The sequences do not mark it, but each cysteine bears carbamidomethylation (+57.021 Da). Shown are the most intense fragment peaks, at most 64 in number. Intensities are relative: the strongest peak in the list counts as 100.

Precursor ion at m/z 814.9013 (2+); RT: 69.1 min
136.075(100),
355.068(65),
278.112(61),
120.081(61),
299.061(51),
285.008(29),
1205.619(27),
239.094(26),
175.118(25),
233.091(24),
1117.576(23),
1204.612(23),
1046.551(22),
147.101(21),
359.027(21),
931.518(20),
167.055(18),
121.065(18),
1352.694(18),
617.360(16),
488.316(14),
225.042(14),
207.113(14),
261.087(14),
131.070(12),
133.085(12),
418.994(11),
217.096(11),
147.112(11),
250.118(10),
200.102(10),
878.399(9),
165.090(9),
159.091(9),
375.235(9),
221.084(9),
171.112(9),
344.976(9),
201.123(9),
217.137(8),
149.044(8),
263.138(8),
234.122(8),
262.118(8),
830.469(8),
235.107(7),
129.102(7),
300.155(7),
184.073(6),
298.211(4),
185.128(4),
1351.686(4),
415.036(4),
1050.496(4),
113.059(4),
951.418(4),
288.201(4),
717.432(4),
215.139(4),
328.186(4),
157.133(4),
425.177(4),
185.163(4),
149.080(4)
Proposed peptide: YNFSADTNVELSLR
Probability correct: 99%
Alternative assignments: none
Mods: none
Mass error: +2.4 ppm
Share of listed intensity explained: 50%
Backbone bonds with an ion: 11 of 13
Measured neutral mass: 1627.788 Da
Annotated peaks:
136.075(100) immonium Y,
355.068(65) ?,
278.112(61) b2,
120.081(61) immonium F,
299.061(51) ?,
285.008(29) ?,
1205.619(27) y11 M+1,
239.094(26) ?,
175.118(25) y1,
233.091(24) ?,
1117.576(23) y10,
1204.612(23) y11,
1046.551(22) y9,
147.101(21) ?,
359.027(21) ?,
931.518(20) y8,
167.055(18) ?,
121.065(18) ?,
1352.694(18) ?,
617.360(16) y5,
488.316(14) y4,
225.042(14) ?,
207.113(14) FS-28 internal,
261.087(14) b2-17,
131.070(12) ?,
133.085(12) ?,
418.994(11) ?,
217.096(11) FS-18 internal,
147.112(11) ?,
250.118(10) a2,
200.102(10) ?,
878.399(9) ?,
165.090(9) ?,
159.091(9) ?,
375.235(9) y3,
221.084(9) ?,
171.112(9) ?,
344.976(9) ?,
201.123(9) LS internal,
217.137(8) ?,
149.044(8) ?,
263.138(8) ?,
234.122(8) NF-28 internal,
262.118(8) NF internal,
830.469(8) y7,
235.107(7) FS internal,
129.102(7) ?,
300.155(7) ?,
184.073(6) ?,
298.211(4) ?,
185.128(4) ?,
1351.686(4) y12,
415.036(4) ?,
1050.496(4) ?,
113.059(4) ?,
951.418(4) ?,
288.201(4) y2,
717.432(4) ?,
215.139(4) ?,
328.186(4) ?,
157.133(4) ?,
425.177(4) b3,
185.163(4) ?,
149.080(4) ?

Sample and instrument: The sample material stems from Sus scrofa domesticus. Conditions of this sample: material: heart tissue (left ventricle); treatment: control (normobaric ventilation); extract: Triton X-100 insoluble pellet (myofilaments). The digesting enzyme was trypsin. Measured on Q Exactive (HCD).